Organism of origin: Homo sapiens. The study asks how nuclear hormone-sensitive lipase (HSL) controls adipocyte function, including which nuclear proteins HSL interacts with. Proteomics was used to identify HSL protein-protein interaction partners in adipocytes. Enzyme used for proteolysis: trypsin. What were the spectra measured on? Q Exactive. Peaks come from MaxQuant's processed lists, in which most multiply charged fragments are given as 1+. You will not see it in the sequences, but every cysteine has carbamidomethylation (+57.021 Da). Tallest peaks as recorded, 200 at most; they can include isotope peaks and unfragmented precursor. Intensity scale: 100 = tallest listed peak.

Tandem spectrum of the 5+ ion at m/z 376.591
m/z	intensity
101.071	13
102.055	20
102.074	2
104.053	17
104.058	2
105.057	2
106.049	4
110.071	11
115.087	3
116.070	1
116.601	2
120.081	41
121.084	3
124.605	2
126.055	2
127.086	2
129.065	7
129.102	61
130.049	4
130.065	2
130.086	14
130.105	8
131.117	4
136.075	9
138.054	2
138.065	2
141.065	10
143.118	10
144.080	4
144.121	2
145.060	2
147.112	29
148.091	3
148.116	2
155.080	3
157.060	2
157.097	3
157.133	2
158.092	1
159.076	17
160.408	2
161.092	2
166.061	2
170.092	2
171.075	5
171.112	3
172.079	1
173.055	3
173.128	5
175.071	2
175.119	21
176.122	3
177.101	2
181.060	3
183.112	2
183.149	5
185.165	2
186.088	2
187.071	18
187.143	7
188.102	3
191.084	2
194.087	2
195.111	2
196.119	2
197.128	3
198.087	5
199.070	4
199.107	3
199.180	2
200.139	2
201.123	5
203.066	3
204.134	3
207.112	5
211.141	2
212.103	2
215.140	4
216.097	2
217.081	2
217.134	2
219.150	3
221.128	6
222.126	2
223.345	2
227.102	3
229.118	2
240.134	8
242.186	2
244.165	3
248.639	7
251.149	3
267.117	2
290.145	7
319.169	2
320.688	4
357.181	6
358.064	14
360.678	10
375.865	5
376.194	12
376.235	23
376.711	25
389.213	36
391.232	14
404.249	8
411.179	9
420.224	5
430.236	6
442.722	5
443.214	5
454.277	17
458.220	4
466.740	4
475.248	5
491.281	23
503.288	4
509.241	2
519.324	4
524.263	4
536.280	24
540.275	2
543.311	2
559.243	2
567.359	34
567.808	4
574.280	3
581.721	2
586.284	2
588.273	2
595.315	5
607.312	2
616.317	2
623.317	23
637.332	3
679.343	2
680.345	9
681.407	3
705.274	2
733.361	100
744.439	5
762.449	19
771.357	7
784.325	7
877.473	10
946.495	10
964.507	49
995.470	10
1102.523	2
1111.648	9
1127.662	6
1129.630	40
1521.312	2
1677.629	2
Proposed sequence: QKM[Oxidation]PEDGLSDDKKPFK
Estimated confidence: very likely, 90%
Other possibilities: none
Molecular formula: C81H131N21O28S
Calculated mass: 1877.9193 Da
Cleavages seen: 7 of 15
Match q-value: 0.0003
Source protein: Caldesmon (CALD1, Q05682)
Residues: 620-635
Ions assigned: a1 = 101.071, imm E = 102.055, a1 iso1 = 102.074, imm M = 104.053, imm M iso1 = 105.057, b2-H2O 2+ = 120.081, y1-H2O = 129.102, y1-NH3 = 130.086, y1 = 147.112, y1 iso1 = 148.116, b3-NH3 2+ = 194.087, y3 2+ = 196.119, b2-NH3 = 240.134, y3 = 391.232, y7-H2O 2+ = 430.236, y4 = 519.324, b10 2+ = 559.243, y10 2+ = 567.808, y11-H2O 2+ = 616.317, y6-H2O = 744.439, y6 = 762.449, b7-H2O = 784.325, y7 = 877.473, y8-H2O = 946.495, y8 = 964.507